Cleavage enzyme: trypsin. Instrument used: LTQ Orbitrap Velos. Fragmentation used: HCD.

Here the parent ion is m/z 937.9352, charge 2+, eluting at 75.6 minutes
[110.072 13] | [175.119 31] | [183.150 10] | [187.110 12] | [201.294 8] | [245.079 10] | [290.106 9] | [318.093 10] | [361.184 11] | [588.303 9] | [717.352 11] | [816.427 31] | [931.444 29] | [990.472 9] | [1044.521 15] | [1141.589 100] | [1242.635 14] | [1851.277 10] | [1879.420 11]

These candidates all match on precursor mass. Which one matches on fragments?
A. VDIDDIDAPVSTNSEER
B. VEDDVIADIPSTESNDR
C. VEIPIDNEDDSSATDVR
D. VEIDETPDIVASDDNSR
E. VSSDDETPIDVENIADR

Answer: E (VSSDDETPIDVENIADR). Series b and y, matched ions: 1 for A, 1 for B, 1 for C, 1 for D and 10 for E.

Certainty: 99%
Interpreted peaks:
- 1141.59: y10
- 816.43: y7
- 175.12: y1
- 931.44: y8
- 1044.52: y9
- 1242.64: y11
- 187.11: b2
- 717.35: y6
- 361.18: y3
- 318.09: internal SDD
- 245.08: internal DE
- 588.30: y5